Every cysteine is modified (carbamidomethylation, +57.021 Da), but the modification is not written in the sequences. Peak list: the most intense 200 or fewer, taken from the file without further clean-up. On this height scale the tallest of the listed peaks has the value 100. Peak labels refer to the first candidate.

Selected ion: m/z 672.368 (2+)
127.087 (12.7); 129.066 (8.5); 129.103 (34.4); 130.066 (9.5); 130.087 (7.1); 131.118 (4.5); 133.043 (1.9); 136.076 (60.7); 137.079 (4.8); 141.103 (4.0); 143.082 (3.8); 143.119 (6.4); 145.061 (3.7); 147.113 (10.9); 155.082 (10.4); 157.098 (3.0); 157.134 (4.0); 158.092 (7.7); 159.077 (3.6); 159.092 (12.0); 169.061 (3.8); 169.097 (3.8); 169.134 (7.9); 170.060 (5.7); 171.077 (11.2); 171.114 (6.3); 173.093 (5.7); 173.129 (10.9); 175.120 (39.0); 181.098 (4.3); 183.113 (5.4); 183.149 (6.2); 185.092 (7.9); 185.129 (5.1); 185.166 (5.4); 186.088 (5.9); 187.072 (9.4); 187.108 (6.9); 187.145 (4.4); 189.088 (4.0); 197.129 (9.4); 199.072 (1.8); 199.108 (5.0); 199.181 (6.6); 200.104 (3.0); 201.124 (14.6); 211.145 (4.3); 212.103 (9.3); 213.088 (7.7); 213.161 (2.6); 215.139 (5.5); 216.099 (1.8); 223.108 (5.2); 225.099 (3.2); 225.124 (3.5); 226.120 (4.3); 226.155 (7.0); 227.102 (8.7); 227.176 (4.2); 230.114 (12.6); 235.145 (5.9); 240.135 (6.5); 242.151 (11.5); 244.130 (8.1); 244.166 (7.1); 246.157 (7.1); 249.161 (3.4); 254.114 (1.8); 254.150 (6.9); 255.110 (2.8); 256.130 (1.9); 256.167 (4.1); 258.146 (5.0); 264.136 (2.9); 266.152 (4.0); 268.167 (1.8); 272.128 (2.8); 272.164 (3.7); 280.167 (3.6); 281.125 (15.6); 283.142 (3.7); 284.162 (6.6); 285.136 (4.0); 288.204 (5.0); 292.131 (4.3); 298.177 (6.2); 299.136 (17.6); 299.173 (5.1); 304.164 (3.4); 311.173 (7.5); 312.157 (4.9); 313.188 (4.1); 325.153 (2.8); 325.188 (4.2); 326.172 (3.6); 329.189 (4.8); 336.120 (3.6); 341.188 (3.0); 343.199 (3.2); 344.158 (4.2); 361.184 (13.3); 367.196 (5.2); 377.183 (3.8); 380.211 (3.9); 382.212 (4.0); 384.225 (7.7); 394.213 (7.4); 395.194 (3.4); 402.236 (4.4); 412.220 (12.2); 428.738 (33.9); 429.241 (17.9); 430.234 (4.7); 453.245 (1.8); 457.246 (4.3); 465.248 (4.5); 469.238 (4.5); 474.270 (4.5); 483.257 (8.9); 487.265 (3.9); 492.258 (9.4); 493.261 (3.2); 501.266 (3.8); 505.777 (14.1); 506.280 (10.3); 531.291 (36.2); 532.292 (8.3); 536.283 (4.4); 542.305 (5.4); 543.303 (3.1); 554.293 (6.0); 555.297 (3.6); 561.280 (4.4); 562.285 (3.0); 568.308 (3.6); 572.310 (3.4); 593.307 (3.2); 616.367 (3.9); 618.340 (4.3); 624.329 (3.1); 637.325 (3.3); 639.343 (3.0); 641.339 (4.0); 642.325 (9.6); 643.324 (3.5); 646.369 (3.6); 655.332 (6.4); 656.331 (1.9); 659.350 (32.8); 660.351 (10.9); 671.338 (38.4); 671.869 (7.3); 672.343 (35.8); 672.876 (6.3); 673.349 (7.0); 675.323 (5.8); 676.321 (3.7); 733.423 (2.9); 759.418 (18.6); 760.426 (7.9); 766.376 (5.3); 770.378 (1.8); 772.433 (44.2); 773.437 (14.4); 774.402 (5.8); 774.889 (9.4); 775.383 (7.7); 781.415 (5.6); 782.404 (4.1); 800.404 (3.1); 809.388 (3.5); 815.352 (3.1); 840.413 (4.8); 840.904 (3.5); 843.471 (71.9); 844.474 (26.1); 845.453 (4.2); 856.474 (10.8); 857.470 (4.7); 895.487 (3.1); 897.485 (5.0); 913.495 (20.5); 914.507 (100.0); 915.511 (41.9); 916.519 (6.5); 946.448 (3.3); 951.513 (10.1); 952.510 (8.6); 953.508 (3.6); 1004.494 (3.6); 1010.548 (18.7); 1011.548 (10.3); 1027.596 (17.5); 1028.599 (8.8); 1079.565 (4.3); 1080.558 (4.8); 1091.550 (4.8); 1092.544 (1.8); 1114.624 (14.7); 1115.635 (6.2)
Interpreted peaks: y9+ = 914.507, y8+ = 843.471, y7+ = 772.433, y9+ isotope = 915.511, y1+ = 175.120, y5+ = 531.291, y6+ = 659.350, y8+ isotope = 844.474, b4-H2O+ = 299.136, y10+ = 1027.596, y11+ = 1114.624, int. SL = 201.124, y7+ isotope = 773.437, y3+ = 361.184, b3+ = 230.114, b5-H2O+ = 412.220, int. LQ = 242.151, int. TS-H2O = 171.077, y6+ isotope = 660.351, int. SL-CO = 173.129, int. AT-H2O = 155.082, y6-NH3+ = 642.325, int. GE = 187.072, b3-H2O+ = 212.103, b6-H2O+ = 483.257, y10+ isotope = 1028.599, b2+ = 129.066, y5+ isotope = 532.292, int. AALQ = 384.225, y1-NH3+ = 158.092, int. SLA-H2O = 254.150, y9+ 2nd isotope = 916.519, int. GL-CO = 143.119, int. GL = 171.114, y11+ isotope = 1115.635, b7-H2O+ = 554.293, int. QG = 186.088, int. AT = 173.093, int. SL-H2O = 183.113, int. LQG = 299.173, int. LA = 185.129, y9-NH3+ = 897.485, b5+ = 430.234, y4+ = 474.270, a5+ = 402.236, y4-NH3+ = 457.246, y3-NH3+ = 344.158, int. LAA = 256.167, int. ALQ = 313.188, int. LA-CO = 157.134, int. TS = 189.088, y6-H2O+ = 641.339, int. GE-H2O = 169.061, b6+ = 501.266, int. AA = 143.082, int. SLA = 272.164, int. GE-CO = 159.077, b7-H2O+ isotope = 555.297, y6-NH3+ isotope = 643.324, y2+ = 304.164, b7+ = 572.310, int. SLAA = 343.199
Matches:
1) GATSLAALQGLGER: confident
Formula: C56H98N18O20 | Calculated mass: 1342.7205 Da | Organism: Homo sapiens | Measured neutral mass: 1342.721 Da | Cleavage: one end was not made by the enzyme | Residues the ladder does not order: G1-A2

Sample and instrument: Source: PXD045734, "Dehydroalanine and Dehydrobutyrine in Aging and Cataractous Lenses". The biological material was derived from Homo sapiens. Conditions of this sample: material: lens fiber cells; extract: urea-insoluble fraction. Cleavage enzyme: trypsin. The instrument was Q Exactive, and the fragmentation method was HCD.